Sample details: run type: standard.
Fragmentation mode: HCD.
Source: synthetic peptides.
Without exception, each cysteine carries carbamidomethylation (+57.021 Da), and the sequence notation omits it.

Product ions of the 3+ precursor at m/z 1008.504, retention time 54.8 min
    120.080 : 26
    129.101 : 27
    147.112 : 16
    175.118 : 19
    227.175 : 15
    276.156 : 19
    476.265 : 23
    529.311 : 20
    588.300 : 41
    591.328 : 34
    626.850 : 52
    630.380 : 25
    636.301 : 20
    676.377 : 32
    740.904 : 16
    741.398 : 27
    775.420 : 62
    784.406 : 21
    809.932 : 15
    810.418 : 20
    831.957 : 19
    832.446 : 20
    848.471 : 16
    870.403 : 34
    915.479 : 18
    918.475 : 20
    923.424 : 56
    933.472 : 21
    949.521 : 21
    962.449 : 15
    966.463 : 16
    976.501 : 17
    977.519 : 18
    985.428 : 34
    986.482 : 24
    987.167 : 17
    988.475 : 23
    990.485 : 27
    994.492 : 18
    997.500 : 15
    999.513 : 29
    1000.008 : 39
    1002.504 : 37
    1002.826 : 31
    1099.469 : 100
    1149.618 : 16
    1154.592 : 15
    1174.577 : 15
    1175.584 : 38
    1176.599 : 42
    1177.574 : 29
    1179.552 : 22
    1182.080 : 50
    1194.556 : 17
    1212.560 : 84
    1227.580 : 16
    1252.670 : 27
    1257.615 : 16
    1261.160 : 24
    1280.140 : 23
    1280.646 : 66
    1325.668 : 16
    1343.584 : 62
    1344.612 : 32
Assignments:
147.112 → y(1)
276.156 → y(2)
476.265 → y(4)
636.301 → y(5)
870.403 → y(7)
985.428 → y(8)
1099.469 → y(9)
1212.560 → y(10)
1343.584 → y(11)
227.175 → b(2)
591.328 → b(11)++
1252.670 → b(12)
626.850 → b(12)++
676.377 → b(13)++
740.904 → b(14)++
784.406 → b(15)++
129.101 → y(1)-H2O
1194.556 → y(10)-H2O
775.420 → b(15)-H2O++
831.957 → b(16)-H2O++
832.446 → b(16)-NH3++
1002.504 → p-H2O+++
1002.826 → p-NH3+++
120.080 → F immonium
Proposed sequence: LLQEINKGGIDAVESLMINDSFCSIEK, very strong, 99%
Elemental formula: C130H215N33O45S2 | Monoisotopic mass: 3022.4991 Da | Intensity explained: 45% | Order not fixed by the main ion series: Q3-D11, S21-F22, S24-I25